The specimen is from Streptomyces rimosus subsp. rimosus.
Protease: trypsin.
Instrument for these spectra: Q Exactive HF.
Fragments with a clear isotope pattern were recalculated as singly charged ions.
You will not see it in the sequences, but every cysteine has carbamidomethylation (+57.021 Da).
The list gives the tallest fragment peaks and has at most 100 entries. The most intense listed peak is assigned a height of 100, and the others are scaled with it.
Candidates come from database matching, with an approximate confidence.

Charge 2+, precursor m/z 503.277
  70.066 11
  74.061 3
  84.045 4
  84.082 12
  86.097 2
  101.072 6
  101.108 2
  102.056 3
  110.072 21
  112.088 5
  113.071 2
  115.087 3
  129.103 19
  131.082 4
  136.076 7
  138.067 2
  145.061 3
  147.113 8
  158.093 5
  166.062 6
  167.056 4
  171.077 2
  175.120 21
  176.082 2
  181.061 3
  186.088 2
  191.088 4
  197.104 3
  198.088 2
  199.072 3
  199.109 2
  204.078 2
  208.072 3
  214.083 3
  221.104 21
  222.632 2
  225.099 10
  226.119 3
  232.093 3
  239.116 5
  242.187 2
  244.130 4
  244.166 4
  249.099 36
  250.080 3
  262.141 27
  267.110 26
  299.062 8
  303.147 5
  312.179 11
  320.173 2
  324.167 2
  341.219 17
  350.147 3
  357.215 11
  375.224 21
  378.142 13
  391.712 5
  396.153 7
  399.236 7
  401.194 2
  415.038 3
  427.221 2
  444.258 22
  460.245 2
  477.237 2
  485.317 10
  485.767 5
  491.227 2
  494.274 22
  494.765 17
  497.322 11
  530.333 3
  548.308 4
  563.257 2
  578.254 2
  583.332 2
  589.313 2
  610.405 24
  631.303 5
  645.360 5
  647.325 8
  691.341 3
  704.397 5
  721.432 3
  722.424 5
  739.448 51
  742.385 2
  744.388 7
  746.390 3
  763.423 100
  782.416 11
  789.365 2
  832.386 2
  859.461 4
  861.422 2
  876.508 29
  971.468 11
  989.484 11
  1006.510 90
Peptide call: EHELRPPK, 0.99
Modified residues: none
Formula: C44H72N14O13
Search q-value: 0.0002
Protein match: AAA ATPase forming ring-shaped complexes (arc, A0ABY3ZAC1)
Residues: 260-267
Organism: Streptomyces rimosus
Neutral mass: 1004.539 Da
Annotated peaks: 70.07 [imm. P]; 84.05 [imm. E-H2O]; 84.08 [imm. K-NH3]; 86.10 [imm. L/I]; 101.11 [imm. K]; 102.06 [a1]; 110.07 [imm. H]; 112.09 [imm. R-NH3]; 129.10 [y1-H2O]; 147.11 [y1]; 239.12 [a2]; 244.17 [y2]; 249.10 [b2-H2O]; 267.11 [b2]; 324.17 [b5-H2O++]; 341.22 [y3]; 378.14 [b3-H2O]; 396.15 [b3]; 399.24 [internal-ELR]; 491.23 [b4-H2O]; 494.27 [parent-H2O++]; 494.77 [parent-NH3++]; 497.32 [y4]; 610.41 [y5]; 647.33 [b5-H2O]; 721.43 [y6-H2O]; 722.42 [y6-NH3]; 739.45 [y6]; 744.39 [b6-H2O]; 876.51 [y7]